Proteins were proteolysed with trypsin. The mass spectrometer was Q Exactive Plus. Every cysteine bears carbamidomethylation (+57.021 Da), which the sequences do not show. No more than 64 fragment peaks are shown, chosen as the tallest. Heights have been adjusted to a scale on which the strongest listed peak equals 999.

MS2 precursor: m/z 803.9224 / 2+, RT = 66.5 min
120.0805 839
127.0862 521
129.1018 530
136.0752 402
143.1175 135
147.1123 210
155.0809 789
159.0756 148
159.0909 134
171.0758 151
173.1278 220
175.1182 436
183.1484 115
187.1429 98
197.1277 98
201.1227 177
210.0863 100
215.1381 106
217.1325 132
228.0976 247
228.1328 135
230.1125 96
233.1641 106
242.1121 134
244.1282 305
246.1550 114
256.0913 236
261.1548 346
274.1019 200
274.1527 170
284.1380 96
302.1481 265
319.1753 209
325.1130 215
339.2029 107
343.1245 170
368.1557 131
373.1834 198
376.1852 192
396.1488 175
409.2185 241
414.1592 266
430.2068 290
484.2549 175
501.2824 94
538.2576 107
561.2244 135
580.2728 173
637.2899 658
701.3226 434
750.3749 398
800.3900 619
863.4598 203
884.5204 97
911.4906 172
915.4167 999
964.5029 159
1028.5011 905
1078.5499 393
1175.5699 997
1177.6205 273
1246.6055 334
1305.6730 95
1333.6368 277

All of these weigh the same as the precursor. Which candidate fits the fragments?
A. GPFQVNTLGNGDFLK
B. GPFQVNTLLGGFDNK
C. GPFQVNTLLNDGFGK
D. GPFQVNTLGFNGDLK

B, GPFQVNTLLGGFDNK.

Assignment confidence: 90%
Marked peaks: 120.08 is F immonium, 127.09 is a2, 129.10 is y1-18, 147.11 is y1, 155.08 is b2, 228.13 is int. LGG, 244.13 is y2-17, 261.15 is y2, 274.15 is a3, 284.14 is b3-18, 302.15 is b3, 373.18 is int. PFQ, 376.19 is y3, 430.21 is b4, 580.27 is y5, 637.29 is y6, 750.37 is y7, 863.46 is y8, 964.50 is y9, 1078.55 is y10, 1177.62 is y11, 1305.67 is y12